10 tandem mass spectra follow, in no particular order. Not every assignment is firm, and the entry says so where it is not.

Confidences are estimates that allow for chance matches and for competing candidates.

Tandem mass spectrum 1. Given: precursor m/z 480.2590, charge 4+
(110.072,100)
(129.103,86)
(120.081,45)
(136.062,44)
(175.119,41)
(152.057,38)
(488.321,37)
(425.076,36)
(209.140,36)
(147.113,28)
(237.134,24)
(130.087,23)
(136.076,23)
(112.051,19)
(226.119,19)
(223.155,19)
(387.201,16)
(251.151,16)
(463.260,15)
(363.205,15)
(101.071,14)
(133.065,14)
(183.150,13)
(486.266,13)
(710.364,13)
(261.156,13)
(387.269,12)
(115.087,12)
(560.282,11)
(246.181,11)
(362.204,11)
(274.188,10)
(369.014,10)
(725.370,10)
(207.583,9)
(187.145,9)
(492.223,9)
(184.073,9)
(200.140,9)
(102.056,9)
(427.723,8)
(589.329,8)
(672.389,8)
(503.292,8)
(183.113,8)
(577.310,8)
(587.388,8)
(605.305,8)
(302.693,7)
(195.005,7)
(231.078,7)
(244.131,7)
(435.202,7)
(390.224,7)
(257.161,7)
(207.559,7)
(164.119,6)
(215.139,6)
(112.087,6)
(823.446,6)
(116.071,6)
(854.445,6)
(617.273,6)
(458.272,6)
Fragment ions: 147.113 (y1); 261.156 (y2); 362.204 (y3); 589.329 (y5); 823.446 (y15²⁺); 387.201 (b5); 486.266 (b6); 560.282 (b11²⁺); 129.103 (y1-H2O); 130.087 (y1-NH3); 244.131 (y2-NH3); 458.272 (a6); 101.071 (immonium Q); 112.087 (immonium R-NH3); 120.081 (immonium F)
Best hit: KSGGGVQFSRDPLNLTNK (prob. 90%)
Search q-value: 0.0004 | From protein: Ribosomal eL28/Mak16 domain-containing protein (NCU06210, Q7SBB3) | Taxon: Neurospora crassa

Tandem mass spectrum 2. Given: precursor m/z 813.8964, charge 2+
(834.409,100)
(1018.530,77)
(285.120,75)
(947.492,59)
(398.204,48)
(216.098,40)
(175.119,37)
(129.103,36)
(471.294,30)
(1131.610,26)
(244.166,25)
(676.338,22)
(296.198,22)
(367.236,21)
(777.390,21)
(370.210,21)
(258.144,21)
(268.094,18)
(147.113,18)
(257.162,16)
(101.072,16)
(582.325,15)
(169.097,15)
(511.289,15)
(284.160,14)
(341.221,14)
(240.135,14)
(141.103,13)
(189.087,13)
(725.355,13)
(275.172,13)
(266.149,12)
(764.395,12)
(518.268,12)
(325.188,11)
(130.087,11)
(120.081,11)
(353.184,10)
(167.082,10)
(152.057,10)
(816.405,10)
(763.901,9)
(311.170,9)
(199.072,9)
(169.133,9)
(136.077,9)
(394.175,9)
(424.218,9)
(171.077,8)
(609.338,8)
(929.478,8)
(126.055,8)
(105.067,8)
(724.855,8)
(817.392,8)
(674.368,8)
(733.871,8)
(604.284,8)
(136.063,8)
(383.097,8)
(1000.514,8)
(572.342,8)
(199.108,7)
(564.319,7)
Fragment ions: 175.119 (y1); 518.268 (y5); 676.338 (y7); 777.390 (y8); 834.409 (y9); 947.492 (y10); 1018.530 (y11); 1131.610 (y12); 216.098 (b2); 383.097 (b3); 929.478 (y10-H2O); 1000.514 (y11-H2O); 199.072 (b2-NH3); 285.120 (b3-H3PO4); 398.204 (b4-H3PO4); 511.289 (b5-H3PO4); 582.325 (b6-H3PO4); 394.175 (int. S[Phospho]LL); 101.072 (immonium Q)
Best hit: SQS[Phospho]LLALGTGTGSAQR (prob. 99%)
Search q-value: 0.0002 | From protein: Transcription factor TamA (NCU05994, V5IKT2) | Taxon: Neurospora crassa

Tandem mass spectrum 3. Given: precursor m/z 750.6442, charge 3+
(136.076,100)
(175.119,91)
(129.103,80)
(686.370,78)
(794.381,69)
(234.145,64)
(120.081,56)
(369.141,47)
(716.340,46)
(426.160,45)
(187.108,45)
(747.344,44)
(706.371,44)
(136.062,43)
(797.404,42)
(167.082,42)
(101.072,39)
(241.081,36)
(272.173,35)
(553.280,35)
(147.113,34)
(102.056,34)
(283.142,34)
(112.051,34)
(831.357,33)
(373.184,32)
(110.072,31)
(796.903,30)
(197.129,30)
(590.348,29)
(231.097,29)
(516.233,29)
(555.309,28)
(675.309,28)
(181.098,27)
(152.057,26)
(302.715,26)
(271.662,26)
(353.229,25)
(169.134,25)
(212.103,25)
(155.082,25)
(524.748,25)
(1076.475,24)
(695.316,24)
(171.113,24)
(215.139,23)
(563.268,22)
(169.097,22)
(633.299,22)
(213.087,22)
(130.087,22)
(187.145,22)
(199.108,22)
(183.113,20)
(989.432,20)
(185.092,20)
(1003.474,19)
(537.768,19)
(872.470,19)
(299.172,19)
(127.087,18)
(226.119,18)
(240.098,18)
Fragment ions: 175.119 (y1); 553.280 (y4); 716.340 (y5); 831.357 (y6); 989.432 (y8); 1076.475 (y9); 373.184 (b3); 633.299 (b5); 747.344 (b6); 136.076 (immonium Y)
Best hit: TRDPYNYS[Phospho]PSSADYYNTR (prob. 70%); or TRDPYNY[Phospho]SPSSADYYNTR (prob. 25%)
From protein: Chromatin-remodeling ATPase INO80 (crf2-1, Q872I5) | Taxon: Neurospora crassa

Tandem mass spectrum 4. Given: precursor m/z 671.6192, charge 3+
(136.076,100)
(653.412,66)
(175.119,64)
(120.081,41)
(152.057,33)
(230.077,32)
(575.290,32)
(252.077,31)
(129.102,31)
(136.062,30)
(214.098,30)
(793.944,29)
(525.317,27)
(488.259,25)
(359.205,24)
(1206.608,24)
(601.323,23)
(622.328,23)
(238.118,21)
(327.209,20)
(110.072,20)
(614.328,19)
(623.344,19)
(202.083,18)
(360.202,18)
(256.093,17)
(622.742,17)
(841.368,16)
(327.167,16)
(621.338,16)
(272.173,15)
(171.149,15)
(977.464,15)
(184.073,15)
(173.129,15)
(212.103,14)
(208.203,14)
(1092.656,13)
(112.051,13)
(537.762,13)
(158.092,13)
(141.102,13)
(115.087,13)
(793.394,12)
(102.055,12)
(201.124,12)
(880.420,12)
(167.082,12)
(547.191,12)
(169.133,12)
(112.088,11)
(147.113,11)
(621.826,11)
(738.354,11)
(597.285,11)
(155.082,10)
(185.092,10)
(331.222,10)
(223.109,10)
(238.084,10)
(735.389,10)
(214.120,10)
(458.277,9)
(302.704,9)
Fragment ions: 175.119 (y1); 359.205 (y3); 458.277 (y4); 621.338 (y5); 793.394 (y7); 880.420 (y8); 977.464 (y9); 537.762 (y10²⁺); 158.092 (y1-NH3); 841.368 (b8-H3PO4); 110.072 (immonium H); 112.088 (immonium R-NH3); 136.076 (immonium Y)
Best hit: AYS[Phospho]THPMAPPSGDYVPSR (prob. 50%); or AYST[Phospho]HPMAPPSGDYVPSR (prob. 35%)
From protein: Uncharacterized protein (NCU05265, Q7S8C0) | Taxon: Neurospora crassa

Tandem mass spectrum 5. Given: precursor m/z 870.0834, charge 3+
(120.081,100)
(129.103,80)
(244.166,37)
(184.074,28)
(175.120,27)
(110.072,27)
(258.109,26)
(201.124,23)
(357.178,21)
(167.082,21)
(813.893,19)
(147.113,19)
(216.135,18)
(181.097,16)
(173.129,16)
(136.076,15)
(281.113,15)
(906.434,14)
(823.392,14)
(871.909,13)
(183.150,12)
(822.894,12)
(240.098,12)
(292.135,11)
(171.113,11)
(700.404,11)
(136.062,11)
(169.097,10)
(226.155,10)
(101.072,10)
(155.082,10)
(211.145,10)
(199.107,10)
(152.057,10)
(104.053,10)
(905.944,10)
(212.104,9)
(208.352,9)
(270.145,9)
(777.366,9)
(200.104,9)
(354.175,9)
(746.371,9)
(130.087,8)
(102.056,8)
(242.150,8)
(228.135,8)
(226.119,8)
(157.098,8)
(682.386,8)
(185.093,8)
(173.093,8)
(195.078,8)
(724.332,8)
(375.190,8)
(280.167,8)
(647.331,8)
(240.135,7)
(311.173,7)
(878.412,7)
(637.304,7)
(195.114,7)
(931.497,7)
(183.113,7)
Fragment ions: 147.113 (y1); 244.166 (y2); 822.894 (y15²⁺); 216.135 (b2); 700.404 (b8); 129.103 (y1-H2O); 130.087 (y1-NH3); 226.155 (y2-H2O); 813.893 (y15-H2O²⁺); 905.944 (y17-H3PO4²⁺); 199.107 (b2-NH3); 682.386 (b8-H2O); 746.371 (b17-H3PO4²⁺); 200.104 (int. AAG); 242.150 (int. GAL); 102.056 (immonium E); 120.081 (immonium F); 823.392 (y15²⁺ 13C)
Best hit: SKTAAGALPS[Phospho]PPAESGSEVDRFEPK (prob. 50%); or SKTAAGALPSPPAESGS[Phospho]EVDRFEPK (prob. 20%); or SKTAAGALPSPPAES[Phospho]GSEVDRFEPK (prob. 20%)
From protein: Prolyl 4-hydroxylase (NCU03445, Q1K5A8) | Taxon: Neurospora crassa

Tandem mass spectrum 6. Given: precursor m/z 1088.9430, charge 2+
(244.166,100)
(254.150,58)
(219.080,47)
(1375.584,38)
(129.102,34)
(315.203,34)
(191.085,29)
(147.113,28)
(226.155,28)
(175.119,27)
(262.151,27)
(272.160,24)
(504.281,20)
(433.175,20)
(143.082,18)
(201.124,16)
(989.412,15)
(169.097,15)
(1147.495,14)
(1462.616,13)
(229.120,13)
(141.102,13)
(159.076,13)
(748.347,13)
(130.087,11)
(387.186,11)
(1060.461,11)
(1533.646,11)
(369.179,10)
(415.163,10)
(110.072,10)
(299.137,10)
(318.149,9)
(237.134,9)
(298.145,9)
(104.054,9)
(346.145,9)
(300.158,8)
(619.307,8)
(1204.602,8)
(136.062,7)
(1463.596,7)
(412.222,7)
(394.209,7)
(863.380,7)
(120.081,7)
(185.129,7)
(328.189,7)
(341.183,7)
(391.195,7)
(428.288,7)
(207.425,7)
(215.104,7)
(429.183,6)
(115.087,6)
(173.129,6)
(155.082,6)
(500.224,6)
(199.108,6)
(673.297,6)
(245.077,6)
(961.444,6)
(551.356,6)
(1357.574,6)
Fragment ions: 175.119 (y1); 262.151 (y2); 391.195 (y3); 504.281 (y4); 619.307 (y5); 748.347 (y6); 863.380 (y7); 219.080 (b2); 318.149 (b3); 433.175 (b4); 989.412 (y9-H3PO4); 1060.461 (y10-H3PO4); 1375.584 (y13-H3PO4); 1462.616 (y14-H3PO4); 1533.646 (y15-H3PO4); 415.163 (b4-H2O); 191.085 (a2); 254.150 (int. LAS-H2O); 272.160 (int. LAS); 300.158 (int. DLA); 328.189 (int. VDL); 346.145 (int. MVD); 387.186 (int. DLAS); 104.054 (immonium M)
Best hit: SMVDLASPMSAGS[Phospho]DEDLESR (prob. 80%); or SMVDLASPMS[Phospho]AGSDEDLESR (prob. 20%)
From protein: Uncharacterized protein (NCU01908, Q7SH98) | Taxon: Neurospora crassa

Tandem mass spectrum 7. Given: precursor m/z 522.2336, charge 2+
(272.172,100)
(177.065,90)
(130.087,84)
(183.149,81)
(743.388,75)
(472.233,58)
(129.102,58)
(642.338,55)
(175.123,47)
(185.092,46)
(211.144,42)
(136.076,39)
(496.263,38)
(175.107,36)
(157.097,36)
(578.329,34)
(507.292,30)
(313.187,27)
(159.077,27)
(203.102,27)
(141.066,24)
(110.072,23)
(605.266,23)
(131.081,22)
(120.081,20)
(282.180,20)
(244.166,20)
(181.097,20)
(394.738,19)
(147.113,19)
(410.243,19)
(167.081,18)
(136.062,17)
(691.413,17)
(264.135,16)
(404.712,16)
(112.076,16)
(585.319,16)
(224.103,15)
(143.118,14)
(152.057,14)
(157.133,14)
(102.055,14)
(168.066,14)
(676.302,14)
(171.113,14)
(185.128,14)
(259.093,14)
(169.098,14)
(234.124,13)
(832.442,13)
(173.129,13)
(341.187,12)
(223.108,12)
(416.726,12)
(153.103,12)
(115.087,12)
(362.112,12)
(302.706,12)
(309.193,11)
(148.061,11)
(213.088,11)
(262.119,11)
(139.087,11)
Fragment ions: 272.172 (y2); 203.102 (b2); 341.187 (y3-H3PO4); 472.233 (y4-H3PO4); 585.319 (y5-H3PO4); 642.338 (y6-H3PO4); 743.388 (y7-H3PO4); 185.092 (b2-H2O); 175.107 (a2)
Best hit: TTTGIMS[Phospho]PR (prob. 95%)
From protein: Chromo domain-containing protein (NCU06696, Q1K742) | Taxon: Neurospora crassa

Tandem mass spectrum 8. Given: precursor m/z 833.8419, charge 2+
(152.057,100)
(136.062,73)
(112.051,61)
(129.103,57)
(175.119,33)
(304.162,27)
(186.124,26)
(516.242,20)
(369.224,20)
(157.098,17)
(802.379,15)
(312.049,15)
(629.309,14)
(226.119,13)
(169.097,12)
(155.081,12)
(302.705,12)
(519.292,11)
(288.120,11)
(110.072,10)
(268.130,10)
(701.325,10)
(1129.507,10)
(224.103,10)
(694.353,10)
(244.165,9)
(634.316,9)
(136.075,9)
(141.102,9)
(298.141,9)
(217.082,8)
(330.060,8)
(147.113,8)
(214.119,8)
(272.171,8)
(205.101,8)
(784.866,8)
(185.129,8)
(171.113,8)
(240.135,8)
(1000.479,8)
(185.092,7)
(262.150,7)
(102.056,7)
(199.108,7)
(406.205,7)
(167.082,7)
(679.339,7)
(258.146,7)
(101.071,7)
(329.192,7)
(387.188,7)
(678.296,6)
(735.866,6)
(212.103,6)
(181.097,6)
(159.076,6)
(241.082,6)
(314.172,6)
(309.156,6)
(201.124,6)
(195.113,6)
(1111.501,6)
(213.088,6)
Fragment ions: 175.119 (y1); 262.150 (y2); 406.205 (y4); 519.292 (y5); 634.316 (y6); 214.119 (b2); 678.296 (y12-H3PO4²⁺); 186.124 (a2); 102.056 (immonium E)
Best hit: NVKES[Phospho]ES[Phospho]VDISGSR (prob. 90%)
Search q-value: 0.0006 | From protein: Serine/threonine-protein kinase nrc-2 (nrc-2, O42626) | Taxon: Neurospora crassa

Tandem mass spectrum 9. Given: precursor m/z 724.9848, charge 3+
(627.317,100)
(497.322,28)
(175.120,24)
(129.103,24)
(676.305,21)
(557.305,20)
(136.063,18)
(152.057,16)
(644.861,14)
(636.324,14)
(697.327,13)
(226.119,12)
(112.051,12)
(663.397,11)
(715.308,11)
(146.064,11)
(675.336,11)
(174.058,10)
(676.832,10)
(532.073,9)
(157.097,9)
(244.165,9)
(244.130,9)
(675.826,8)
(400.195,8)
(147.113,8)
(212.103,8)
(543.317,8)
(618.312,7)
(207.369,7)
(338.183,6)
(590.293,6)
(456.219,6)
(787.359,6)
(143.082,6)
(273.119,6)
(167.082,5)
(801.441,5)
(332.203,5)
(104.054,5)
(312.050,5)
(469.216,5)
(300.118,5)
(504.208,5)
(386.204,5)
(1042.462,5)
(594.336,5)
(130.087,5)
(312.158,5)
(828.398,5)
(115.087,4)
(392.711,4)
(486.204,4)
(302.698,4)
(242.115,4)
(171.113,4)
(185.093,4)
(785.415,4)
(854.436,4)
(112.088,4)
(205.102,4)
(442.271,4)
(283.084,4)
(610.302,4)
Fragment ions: 175.120 (y1); 497.322 (y4); 174.058 (b1); 504.208 (b4); 715.308 (b6); 828.398 (b7); 663.397 (y6-H3PO4); 332.203 (y6-H3PO4²⁺); 486.204 (b4-H2O); 456.219 (b8-H2O²⁺); 146.064 (a1); 104.054 (immonium M); 112.088 (immonium R-NH3)
Best hit: [Acetyl]-MDKSPNITASASS[Phospho]PS[Phospho]PPKR (prob. 60%); or [Acetyl]-MDKSPNITASAS[Phospho]SPS[Phospho]PPKR (prob. 10%); or [Acetyl]-MDKSPNIT[Phospho]ASASSPS[Phospho]PPKR (prob. 10%); or [Acetyl]-MDKSPNITAS[Phospho]ASSPS[Phospho]PPKR (prob. 5%)
From protein: Phospholipid metabolism enzyme regulator (NCU08961, V5IMV5) | Taxon: Neurospora crassa

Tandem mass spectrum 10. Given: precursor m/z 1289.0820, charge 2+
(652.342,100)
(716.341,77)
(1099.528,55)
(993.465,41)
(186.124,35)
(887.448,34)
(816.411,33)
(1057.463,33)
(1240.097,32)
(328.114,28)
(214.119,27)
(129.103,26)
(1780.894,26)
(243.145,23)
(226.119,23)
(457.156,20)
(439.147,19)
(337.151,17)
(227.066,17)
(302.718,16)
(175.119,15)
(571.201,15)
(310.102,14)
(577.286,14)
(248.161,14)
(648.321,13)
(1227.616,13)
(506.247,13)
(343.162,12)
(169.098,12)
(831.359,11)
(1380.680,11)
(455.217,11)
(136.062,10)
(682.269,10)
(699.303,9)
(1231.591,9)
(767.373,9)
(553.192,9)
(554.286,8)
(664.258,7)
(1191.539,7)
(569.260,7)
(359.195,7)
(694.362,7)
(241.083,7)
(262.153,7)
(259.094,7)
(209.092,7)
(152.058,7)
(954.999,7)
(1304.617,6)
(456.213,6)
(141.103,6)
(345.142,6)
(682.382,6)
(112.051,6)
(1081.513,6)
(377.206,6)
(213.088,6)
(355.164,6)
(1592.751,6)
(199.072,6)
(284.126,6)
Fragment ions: 248.161 (y2); 377.206 (y3); 506.247 (y4); 577.286 (y5); 648.321 (y6); 816.411 (y8); 887.448 (y9); 1099.528 (y11); 1227.616 (y12); 1780.894 (y17); 954.999 (y18²⁺); 129.103 (y1-H2O); 359.195 (y3-H2O); 1081.513 (y11-H2O); 227.066 (b2-H3PO4); 328.114 (b3-H3PO4); 457.156 (b4-H3PO4); 571.201 (b5-H3PO4); 1592.751 (b14-H3PO4); 1240.097 (parent-H3PO4²⁺); 214.119 (int. AAA); 284.126 (int. PDA); 343.162 (int. AAAE); 345.142 (int. TEN); 355.164 (int. DAPA); 455.217 (int. PVEE); 554.286 (int. PVEEV); 569.260 (int. PAAAEE); 682.382 (int. PVEEVK)
Best hit: [Acetyl]-S[Phospho]DTENKPVEEVKPDAPAAAEETK (prob. 65%); or [Acetyl]-SDT[Phospho]ENKPVEEVKPDAPAAAEETK (prob. 35%)
From protein: Ran-specific GTPase-activating protein 1 (NCU00443, U9W553) | Taxon: Neurospora crassa

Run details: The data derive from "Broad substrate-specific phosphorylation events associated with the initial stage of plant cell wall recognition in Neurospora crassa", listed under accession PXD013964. Sample species: Neurospora crassa. Digestion was done with trypsin. Acquired on Q Exactive.